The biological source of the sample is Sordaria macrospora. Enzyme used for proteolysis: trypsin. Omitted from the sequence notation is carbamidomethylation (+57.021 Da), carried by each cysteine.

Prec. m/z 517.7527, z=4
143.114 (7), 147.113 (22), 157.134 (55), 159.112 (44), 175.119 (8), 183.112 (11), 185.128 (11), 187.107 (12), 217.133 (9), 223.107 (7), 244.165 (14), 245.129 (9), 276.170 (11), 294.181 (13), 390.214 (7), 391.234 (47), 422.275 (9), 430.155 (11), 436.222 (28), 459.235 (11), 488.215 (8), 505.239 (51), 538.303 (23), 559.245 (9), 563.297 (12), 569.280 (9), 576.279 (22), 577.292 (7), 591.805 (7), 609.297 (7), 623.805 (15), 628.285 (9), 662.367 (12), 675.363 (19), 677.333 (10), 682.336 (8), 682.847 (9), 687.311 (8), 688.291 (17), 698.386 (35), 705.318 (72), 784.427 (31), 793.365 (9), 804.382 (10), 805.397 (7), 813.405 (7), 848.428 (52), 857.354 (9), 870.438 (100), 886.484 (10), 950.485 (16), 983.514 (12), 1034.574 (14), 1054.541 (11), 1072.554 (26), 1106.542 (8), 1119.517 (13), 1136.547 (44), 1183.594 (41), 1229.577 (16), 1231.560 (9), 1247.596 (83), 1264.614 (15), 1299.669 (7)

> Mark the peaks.
y1 +K (147.113), y2 +F (294.181), y3 +P (391.234), y4 +F (538.303), y5 +H (675.363), y7 +M(+15.99)K (950.485), y9 +AD (1136.547), y10 +Q (1264.614), y11^2+ +V (682.336), b2 +KF (276.170), b3 +N (390.214), b4 +D (505.239), b5 +A (576.279), b6 +E (705.318), b7 +V (804.382), y9-CH4SO (1072.554), y9-NH3 (1119.517), y10-NH3 (1247.596), y10-H2O^2+ (623.805), b4-NH3 (488.215), b5-NH3 (559.245), b6-H2O (687.311), b6-NH3 (688.291), internal FP-CO (217.133), internal FP (245.129), internal NDAE (430.155)

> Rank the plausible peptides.
* KFNDAEVQADM(+15.99)KHFPFK 0.99

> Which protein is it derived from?
Heat shock protein 70 (SMACR_08900, A0A8S8ZGZ7), residues 75 to 91.